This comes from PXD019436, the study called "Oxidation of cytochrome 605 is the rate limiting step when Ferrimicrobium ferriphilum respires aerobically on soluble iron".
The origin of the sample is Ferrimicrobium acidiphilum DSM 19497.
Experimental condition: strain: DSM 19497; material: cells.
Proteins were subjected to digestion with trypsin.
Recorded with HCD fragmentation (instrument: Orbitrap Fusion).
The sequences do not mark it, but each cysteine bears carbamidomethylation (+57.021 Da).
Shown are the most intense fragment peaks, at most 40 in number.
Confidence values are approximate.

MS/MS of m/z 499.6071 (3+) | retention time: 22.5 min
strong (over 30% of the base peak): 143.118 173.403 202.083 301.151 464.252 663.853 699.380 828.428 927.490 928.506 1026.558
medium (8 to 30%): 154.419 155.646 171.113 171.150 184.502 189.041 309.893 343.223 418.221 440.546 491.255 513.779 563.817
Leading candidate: GISNVVVETNHTVK
Certainty: 90%
Calculated mass: 1495.7995 Da
Precursor mass error: +0.0 ppm
Explained intensity: 64%
Cleavages seen: 5 of 13
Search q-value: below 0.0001
Protein match: Ycf48-like protein (FEAC_23920, A0A0D8FUA9)
Neutral mass: 1495.799 Da
Fragment matches:
143.118	a2
171.113	b2
202.083	SN internal
301.151	SNV internal
464.252	y8 2+
513.779	y9 2+
663.853	y12 2+
699.380	y6
828.428	y7
927.490	y8
1026.558	y9